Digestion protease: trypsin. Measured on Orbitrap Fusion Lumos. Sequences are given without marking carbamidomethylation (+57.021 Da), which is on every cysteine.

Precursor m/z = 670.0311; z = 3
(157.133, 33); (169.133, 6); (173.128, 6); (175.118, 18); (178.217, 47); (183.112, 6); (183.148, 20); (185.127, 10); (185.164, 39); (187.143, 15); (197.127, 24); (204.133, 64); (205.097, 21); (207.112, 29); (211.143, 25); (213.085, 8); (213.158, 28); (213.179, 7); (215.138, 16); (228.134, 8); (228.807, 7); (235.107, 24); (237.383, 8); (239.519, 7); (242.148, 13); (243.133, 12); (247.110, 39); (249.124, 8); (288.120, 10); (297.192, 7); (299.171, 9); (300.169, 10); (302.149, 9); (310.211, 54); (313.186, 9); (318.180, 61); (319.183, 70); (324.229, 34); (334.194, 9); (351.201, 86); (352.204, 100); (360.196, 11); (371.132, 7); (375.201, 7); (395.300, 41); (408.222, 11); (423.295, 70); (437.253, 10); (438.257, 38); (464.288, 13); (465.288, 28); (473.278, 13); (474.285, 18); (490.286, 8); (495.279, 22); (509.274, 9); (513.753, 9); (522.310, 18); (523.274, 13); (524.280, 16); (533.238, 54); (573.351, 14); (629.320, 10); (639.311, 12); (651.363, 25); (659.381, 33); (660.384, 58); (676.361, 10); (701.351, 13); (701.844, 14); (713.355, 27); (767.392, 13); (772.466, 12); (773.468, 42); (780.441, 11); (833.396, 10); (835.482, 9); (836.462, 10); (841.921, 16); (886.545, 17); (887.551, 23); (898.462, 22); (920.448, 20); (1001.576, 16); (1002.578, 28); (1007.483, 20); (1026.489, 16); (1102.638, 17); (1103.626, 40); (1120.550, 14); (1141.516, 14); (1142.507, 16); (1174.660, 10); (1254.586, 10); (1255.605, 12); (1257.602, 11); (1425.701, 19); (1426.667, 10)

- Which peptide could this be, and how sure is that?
  LVIGSLPAHLSPHMFGGFK
Certainty: confident, 99%

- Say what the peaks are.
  {"y3": 351.201, "a2": 185.164, "b2": 213.158, "y13++": 713.355, "y17++": 898.462, "y9": 1007.483, "y8": 920.448, "y13": 1425.701, "y16++": 841.921, "y10": 1120.550, "y11": 1257.602, "y4": 408.222, "y11++": 629.320}

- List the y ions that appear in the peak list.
  y3, y4, y8, y9, y10, y11, y13, y16 and y17.

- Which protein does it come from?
  E3 ubiquitin-protein ligase ZNRF2 (ZNRF2, Q8NHG8), residues 141 to 159.